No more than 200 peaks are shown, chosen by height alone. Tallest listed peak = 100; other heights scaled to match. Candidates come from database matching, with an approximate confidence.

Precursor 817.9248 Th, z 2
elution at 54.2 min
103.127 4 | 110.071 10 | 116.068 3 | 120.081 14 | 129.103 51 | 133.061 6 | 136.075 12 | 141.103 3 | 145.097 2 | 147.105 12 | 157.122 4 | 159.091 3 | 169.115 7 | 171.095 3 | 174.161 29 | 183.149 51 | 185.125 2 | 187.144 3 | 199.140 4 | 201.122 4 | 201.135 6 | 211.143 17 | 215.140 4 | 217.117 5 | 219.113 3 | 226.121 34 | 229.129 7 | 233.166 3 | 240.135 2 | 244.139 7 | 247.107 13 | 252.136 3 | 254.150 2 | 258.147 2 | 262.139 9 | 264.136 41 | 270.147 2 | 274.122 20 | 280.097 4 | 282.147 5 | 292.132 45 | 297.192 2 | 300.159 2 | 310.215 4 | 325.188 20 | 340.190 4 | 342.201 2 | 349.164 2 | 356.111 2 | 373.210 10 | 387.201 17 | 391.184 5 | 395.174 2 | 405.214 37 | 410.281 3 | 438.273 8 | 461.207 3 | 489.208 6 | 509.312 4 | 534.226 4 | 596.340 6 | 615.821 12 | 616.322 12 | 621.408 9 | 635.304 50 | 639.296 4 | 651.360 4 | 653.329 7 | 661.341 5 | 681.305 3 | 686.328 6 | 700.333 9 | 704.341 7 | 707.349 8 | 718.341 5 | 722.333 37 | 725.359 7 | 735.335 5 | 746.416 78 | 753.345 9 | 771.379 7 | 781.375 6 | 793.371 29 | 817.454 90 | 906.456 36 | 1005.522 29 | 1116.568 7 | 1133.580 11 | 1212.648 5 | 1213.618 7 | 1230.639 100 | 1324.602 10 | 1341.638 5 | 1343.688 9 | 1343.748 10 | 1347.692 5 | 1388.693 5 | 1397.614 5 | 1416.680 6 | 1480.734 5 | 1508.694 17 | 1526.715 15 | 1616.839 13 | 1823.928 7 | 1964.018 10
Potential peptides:
- QYLPQVLASPFEDK | 0.99
Chemical formula: C76H115N17O23
Monoisotopic mass: 1633.8352 Da
Observed mass: 1633.835 Da
Cleavage: one end was not made by the enzyme
Order not shown by the fragments: Q1-Y2, P10-F11, D13-K14
Identified fragments: 120.08: F immonium; 129.10: y(1)-H2O; 136.08: Y immonium; 183.15: int. LP-CO; 211.14: int. LP; 226.12: int. PQ; 262.14: y(2); 264.14: a(2); 274.12: b(2)-H2O; 292.13: b(2); 325.19: int. PQV; 387.20: b(3)-H2O; 391.18: y(3); 405.21: b(3); 438.27: int. LPQV; 509.31: int. PQVLA; 596.34: int. PQVLAS; 615.82: y(11)++; 616.32: y(11)++ isotope; 635.30: y(5); 722.33: y(6); 793.37: y(7); 906.46: y(8); 1005.52: y(9); 1116.57: y(10)-NH3; 1133.58: y(10); 1213.62: y(11)-NH3; 1230.64: y(11)

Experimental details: Protein cleavage by trypsin.